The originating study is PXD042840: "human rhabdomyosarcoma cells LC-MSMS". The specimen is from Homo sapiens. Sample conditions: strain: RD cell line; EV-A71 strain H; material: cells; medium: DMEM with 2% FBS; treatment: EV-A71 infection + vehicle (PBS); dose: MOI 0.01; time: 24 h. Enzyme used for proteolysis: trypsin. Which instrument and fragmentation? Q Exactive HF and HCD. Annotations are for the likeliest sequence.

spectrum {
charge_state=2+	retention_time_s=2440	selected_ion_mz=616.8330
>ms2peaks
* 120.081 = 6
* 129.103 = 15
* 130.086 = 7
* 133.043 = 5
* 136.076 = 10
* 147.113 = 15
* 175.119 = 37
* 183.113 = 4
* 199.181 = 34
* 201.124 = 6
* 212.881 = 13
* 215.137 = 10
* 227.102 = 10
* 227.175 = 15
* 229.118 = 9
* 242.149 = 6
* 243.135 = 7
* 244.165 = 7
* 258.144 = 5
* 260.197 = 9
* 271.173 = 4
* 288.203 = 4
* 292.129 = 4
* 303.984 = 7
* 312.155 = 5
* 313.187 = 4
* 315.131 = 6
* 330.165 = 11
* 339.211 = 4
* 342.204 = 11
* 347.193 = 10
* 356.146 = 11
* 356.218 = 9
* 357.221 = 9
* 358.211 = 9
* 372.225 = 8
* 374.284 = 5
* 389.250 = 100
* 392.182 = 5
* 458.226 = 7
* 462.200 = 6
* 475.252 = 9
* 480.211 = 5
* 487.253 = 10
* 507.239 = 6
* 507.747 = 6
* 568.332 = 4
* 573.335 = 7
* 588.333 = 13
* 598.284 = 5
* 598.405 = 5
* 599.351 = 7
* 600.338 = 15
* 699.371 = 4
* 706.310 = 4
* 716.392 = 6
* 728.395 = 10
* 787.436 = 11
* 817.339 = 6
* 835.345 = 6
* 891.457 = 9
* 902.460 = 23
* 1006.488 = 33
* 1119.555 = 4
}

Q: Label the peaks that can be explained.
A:
y1-H2O: 129.10
y1-NH3: 130.09
immonium Y: 136.08
y1: 147.11
a2: 199.18
b2: 227.18
y2: 244.17
b3: 342.20
y3: 358.21
internal LDY: 392.18
y4: 487.25
y5-NH3: 598.28
b5-H2O: 600.34
y6: 728.40
y7: 891.46
y8: 1006.49
y9: 1119.56

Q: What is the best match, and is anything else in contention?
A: LLDYLQENPK
Conf.: 99%

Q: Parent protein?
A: B-cell lymphoma/leukemia 10 (BCL10, O95999), residues 68 to 77.